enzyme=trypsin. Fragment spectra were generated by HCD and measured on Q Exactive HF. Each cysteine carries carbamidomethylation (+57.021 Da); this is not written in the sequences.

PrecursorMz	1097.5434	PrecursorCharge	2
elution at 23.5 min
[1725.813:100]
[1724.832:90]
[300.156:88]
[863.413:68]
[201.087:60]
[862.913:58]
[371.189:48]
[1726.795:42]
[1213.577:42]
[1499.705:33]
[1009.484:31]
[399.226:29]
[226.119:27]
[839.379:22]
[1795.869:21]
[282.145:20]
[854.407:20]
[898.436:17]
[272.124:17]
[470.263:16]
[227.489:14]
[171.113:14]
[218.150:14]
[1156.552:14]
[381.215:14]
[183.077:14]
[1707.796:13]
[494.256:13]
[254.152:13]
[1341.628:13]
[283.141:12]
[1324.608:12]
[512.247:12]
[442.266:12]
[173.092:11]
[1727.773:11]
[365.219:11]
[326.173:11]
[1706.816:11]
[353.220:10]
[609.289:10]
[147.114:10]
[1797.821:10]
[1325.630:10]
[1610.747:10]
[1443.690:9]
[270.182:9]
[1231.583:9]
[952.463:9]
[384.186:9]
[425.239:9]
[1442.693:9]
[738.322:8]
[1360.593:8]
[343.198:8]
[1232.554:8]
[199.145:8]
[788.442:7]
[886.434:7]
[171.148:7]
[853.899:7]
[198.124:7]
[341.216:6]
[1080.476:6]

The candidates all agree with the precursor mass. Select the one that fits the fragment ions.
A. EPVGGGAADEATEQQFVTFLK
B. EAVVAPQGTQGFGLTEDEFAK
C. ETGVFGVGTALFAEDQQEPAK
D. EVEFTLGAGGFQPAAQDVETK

Answer: B (EAVVAPQGTQGFGLTEDEFAK). How many b and y ions match? 2 for A, 21 for B, 2 for C and 1 for D.

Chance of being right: 99%
Marked peaks:
ion	m/z
y(1)	147.114
internal AV	171.113
internal VV-28	171.148
a(2)	173.092
b(2)-18	183.077
internal PQ-28	198.124
internal VV	199.145
b(2)	201.087
y(2)	218.150
internal PQ	226.119
internal AVV	270.182
b(3)-18	282.145
internal PQG	283.141
b(3)	300.156
internal AVVA	341.216
y(3)	365.219
b(4)-18	381.215
internal PQGT	384.186
b(4)	399.226
a(5)	442.266
b(5)	470.263
y(4)	494.256
internal PQGTQ	512.247
y(5)	609.289
y(7)	839.379
y(16)-18(2+)	853.899
y(16)-17(2+)	854.407
y(16)(2+)	862.913
y(16)(2+) 13C	863.413
y(17)(2+)	898.436
y(8)	952.463
y(9)	1009.484
y(10)	1156.552
y(11)	1213.577
y(12)-17	1324.608
y(12)	1341.628
y(13)	1442.693
y(13) 13C	1443.690
y(14)	1499.705
y(15)-17	1610.747
y(16)-18	1706.816
y(16)-17	1707.796
y(16)	1724.832
y(17)	1795.869